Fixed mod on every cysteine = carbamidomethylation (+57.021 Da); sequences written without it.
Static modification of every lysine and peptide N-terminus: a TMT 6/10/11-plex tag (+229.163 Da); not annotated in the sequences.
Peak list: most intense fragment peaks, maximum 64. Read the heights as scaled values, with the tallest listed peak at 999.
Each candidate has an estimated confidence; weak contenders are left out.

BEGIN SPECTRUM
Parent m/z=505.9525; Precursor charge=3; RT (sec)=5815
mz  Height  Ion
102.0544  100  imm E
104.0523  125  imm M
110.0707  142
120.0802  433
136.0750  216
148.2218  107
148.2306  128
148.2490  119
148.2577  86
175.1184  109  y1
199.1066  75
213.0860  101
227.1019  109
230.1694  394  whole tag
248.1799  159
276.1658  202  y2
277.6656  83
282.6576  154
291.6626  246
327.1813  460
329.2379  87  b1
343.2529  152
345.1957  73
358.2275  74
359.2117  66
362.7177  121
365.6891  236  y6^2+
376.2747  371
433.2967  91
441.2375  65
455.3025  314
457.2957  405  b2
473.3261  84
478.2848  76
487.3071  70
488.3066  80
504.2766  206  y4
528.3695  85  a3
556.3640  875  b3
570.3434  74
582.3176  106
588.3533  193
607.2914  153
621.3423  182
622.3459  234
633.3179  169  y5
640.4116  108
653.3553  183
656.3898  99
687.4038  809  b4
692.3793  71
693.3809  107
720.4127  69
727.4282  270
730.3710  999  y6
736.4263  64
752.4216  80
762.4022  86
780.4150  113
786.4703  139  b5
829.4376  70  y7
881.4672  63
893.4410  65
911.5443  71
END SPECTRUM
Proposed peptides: {"VQVMVPEVETR": "99%"}
Precursor error: +1.8 ppm | Share of listed intensity explained: 43% | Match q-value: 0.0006 | Precursor neutral mass: 1514.836 Da

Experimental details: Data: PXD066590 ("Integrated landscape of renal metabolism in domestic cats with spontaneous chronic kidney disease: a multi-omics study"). The sample was prepared from Felis catus. Digestion protease: trypsin. Spectrometer: Orbitrap Fusion Lumos.